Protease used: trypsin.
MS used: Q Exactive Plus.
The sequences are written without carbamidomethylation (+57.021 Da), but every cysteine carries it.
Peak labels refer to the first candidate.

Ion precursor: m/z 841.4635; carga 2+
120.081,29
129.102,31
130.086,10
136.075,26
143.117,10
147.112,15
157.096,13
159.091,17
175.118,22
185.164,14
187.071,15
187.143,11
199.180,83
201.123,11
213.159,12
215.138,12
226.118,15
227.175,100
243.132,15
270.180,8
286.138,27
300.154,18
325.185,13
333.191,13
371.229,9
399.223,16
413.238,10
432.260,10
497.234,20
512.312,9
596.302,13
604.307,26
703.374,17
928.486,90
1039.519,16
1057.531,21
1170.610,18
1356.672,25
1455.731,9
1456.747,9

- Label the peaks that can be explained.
  147.112 = y1+, 333.191 = y2+, 432.260 = y3+, 604.307 = y5+, 703.374 = y6+, 928.486 = y8+, 1057.531 = y9+, 1170.610 = y10+, 1356.672 = y12+, 1455.731 = y13+, 227.175 = b2+, 129.102 = y1-H2O+, 130.086 = y1-NH3+, 1039.519 = y9-H2O+, 199.180 = a2+, 157.096 = int. VG, 185.164 = int. LV-CO, 187.071 = int. GE, 213.159 = int. LV, 215.138 = int. EI-CO, 226.118 = int. PQ, 243.132 = int. EI, 270.180 = int. LVG, 286.138 = int. VGE, 300.154 = int. GEI, 325.185 = int. PQV, 399.223 = int. LVGE, 497.234 = int. PQVGD, 596.302 = int. PQVGDV, 159.091 = Imm-W, 1456.747 = y13+ M+1

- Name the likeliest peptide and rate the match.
  LLVGEIEPQVGDVWK
Chance of being right: 0.99

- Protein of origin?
  ABC transporter domain-containing protein (PHATRDRAFT_27838, B7G0T6), residues 701 to 715.

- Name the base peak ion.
  The signal at m/z 227.175 corresponds to b2+, namely the first 2 residues (LL), charge 1+.

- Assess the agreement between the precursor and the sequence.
  The m/z should be 841.4616 in theory, so the error is +2.2 ppm.